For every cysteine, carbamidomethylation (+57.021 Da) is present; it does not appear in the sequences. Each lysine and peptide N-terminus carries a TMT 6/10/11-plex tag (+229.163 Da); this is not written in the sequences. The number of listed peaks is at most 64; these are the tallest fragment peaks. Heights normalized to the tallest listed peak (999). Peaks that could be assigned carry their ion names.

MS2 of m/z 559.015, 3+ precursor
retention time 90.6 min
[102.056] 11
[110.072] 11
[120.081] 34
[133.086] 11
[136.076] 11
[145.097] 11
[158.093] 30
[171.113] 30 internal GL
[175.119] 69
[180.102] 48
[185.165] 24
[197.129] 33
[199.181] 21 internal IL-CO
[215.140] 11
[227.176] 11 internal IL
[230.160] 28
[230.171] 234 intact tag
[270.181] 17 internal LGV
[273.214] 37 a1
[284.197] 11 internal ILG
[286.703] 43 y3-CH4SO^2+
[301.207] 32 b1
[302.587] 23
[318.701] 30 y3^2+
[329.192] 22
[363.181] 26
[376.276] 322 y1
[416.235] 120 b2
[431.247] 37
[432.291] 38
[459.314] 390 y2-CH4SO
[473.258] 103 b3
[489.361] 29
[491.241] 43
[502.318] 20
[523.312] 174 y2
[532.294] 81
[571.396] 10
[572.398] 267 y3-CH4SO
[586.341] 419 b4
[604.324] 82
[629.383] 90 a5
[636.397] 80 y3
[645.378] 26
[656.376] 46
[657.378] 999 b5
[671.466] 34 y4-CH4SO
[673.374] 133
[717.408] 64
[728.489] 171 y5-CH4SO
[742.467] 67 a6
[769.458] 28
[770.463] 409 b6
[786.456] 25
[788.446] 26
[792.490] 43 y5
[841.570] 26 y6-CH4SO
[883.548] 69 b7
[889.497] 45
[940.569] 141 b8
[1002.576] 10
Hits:
1. ADGLAILGVLM(ox)K	confident, 99%
Chemical formula: C70[13C]8H137N15[15N]2O20S | Calculated monoisotopic mass: 1674.0156 Da | Explained intensity: 79% | Cleavages seen: 11 of 11 | Precursor neutral mass: 1674.023 Da | Order not fixed by the main ion series: none
Apparently also in the isolation window: SNEILTAIIQGMR [z=3] - 175.119 y1; 363.181 y3; 431.247 b2; 491.241 y4; 604.324 y5; 673.374 b4; 717.408 y6; 786.456 b5; 788.446 y7; 889.497 y8; 1002.576 y9

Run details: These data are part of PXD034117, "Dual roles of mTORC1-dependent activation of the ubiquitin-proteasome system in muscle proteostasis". Biological source: Mus musculus. The sample: material: skeletal muscle. Proteins were cut into peptides with trypsin. The instrument used was Q Exactive HF.